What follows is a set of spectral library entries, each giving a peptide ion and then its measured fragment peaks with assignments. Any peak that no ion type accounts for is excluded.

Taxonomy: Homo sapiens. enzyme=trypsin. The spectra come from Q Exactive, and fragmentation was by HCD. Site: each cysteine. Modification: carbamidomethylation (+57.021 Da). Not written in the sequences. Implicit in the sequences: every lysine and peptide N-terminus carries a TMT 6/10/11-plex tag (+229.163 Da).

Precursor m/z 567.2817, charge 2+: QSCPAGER
158.092 : 18 (y1-NH3+)
169.097 : 12 (internal PA)
175.119 : 100 (y1+)
187.071 : 14 (internal GE)
230.170 : 65 (intact tag)
330.234 : 18 (a1+)
344.156 : 11 (y3-NH3+)
358.228 : 39 (b1+)
445.259 : 38 (b2+)
512.246 : 46 (y5-NH3+)
529.273 : 22 (y5+)
577.297 : 41 (a3+)
605.290 : 84 (b3+)
773.380 : 15 (b5+)
776.332 : 40 (y7+)
830.405 : 35 (b6+)
Chance of being right: 99%

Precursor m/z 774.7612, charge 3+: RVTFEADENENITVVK
226.082 : 6 (internal EN-H2O)
230.170 : 55 (intact tag)
244.093 : 9 (internal EN)
376.276 : 79 (y1+)
431.753 : 12 (b5++)
467.272 : 6 (b6++)
475.344 : 80 (y2+)
524.785 : 100 (b7++)
574.413 : 44 (y3+)
589.306 : 24 (b8++)
637.816 : 7 (b9-NH3++)
646.327 : 41 (b9++)
675.460 : 85 (y4+)
710.849 : 42 (b10++)
716.430 : 7 (b4-NH3+)
759.356 : 19 (b11-NH3++)
767.870 : 51 (b11++)
788.545 : 11 (y5+)
845.471 : 7 (b5-NH3+)
862.495 : 7 (b5+)
865.928 : 9 (b13-H2O++)
902.587 : 8 (y6+)
1048.563 : 26 (b7+)
1177.604 : 10 (b8+)
1291.642 : 7 (b9+)
1420.699 : 9 (b10+)
1534.725 : 13 (b11+)
Chance of being right: 99%

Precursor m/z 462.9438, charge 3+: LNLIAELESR
158.093 : 7 (y1-NH3+)
173.092 : 6 (internal AE-CO)
175.119 : 11 (y1+)
201.087 : 10 (internal AE)
215.139 : 4 (internal EL-CO)
225.123 : 2 (internal EL-H2O)
230.171 : 12 (intact tag)
243.134 : 5 (internal EL)
245.125 : 8 (y2-NH3+)
262.151 : 26 (y2+)
314.172 : 4 (internal IAE)
315.260 : 6 (a1+)
343.255 : 20 (b1+)
373.184 : 4 (y3-H2O+)
374.167 : 2 (y3-NH3+)
391.194 : 10 (y3+)
429.303 : 10 (a2+)
457.298 : 100 (b2+)
487.253 : 2 (y4-NH3+)
504.279 : 19 (y4+)
542.388 : 33 (a3+)
570.382 : 61 (b3+)
615.310 : 4 (y5-H2O+)
633.322 : 12 (y5+)
655.472 : 2 (a4+)
683.467 : 8 (b4+)
686.348 : 2 (y6-H2O+)
704.359 : 40 (y6+)
754.504 : 4 (b5+)
883.546 : 2 (b6+)
Chance of being right: 99%